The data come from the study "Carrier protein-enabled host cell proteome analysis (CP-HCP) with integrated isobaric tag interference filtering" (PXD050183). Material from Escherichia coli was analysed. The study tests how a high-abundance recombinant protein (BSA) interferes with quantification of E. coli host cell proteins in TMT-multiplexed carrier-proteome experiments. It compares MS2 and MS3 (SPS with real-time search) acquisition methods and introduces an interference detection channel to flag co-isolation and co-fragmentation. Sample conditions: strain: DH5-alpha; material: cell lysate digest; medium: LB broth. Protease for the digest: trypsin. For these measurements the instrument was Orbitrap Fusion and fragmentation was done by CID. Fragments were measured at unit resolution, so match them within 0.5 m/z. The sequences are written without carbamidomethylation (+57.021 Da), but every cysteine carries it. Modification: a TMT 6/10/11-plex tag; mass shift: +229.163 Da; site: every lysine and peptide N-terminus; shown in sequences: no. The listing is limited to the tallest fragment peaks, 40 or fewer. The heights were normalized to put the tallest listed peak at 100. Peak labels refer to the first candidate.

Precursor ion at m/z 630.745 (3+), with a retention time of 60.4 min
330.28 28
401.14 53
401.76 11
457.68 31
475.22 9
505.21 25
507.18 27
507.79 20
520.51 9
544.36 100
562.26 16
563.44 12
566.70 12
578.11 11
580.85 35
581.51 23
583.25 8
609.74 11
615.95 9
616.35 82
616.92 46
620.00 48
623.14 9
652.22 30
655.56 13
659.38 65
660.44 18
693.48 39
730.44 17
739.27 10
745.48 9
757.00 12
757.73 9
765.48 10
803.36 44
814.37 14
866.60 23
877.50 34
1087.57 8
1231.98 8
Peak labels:
475.22 → y2 +VK
562.26 → y3 +S
659.38 → y4 +P
330.28 → y4²⁺
730.44 → y5 +A
877.50 → y6 +F
652.22 → y10²⁺
401.14 → b3²⁺ +KVD
457.68 → b4²⁺ +L
507.18 → b5²⁺ +V
580.85 → b6²⁺ +F
1231.98 → b7 +A
616.35 → b7²⁺
544.36 → y3-H2O
660.44 → y4 iso1
Interpretation: KVDLVFAPSVK
Match confidence: 99%
Formula: C81[13C]12H155N16[15N]3O21; Monoisotopic mass: 1889.1959 Da; Cleavages seen: 8 of 10; Species: Escherichia coli; Precursor neutral mass: 1889.213 Da